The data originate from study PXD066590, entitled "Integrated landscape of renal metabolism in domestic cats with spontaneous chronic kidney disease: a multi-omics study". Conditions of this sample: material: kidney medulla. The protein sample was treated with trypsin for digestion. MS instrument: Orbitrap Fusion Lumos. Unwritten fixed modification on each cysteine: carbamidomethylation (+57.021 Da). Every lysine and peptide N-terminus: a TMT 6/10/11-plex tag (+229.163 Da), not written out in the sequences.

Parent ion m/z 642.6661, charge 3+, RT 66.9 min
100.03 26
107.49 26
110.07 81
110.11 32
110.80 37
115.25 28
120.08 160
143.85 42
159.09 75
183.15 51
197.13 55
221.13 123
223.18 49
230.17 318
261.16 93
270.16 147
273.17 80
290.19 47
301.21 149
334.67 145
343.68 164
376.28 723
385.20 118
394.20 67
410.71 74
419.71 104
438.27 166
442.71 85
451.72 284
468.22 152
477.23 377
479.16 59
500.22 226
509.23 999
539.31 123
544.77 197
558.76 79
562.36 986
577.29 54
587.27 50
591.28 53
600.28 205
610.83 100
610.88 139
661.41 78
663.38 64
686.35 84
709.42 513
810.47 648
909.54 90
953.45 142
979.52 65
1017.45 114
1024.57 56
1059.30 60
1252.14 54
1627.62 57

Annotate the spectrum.
  110.07 immonium H
  120.08 immonium F
  159.09 immonium W
  230.17 tag ion
  261.16 b3-H2O++
  270.16 b3++
  273.17 y2-NH3++
  301.21 b1
  334.67 b4-H2O++
  343.68 b4++
  376.28 y1
  385.20 b5-H2O++
  394.20 b5++
  438.27 b2
  442.71 b6-H2O++
  451.72 b6++
  500.22 b7-H2O++
  509.23 b7++
  539.31 b3
  558.76 b8++
  562.36 y2
  600.28 b9-H2O++
  686.35 b4
  709.42 y3
  810.47 y4
  909.54 y5
  953.45 b7-CH4SO
  1017.45 b7
  1024.57 y6

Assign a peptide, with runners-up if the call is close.
* AHTM(ox)TDDVTFWK, very strong

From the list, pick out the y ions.
y1, y2, y3, y4, y5 and y6.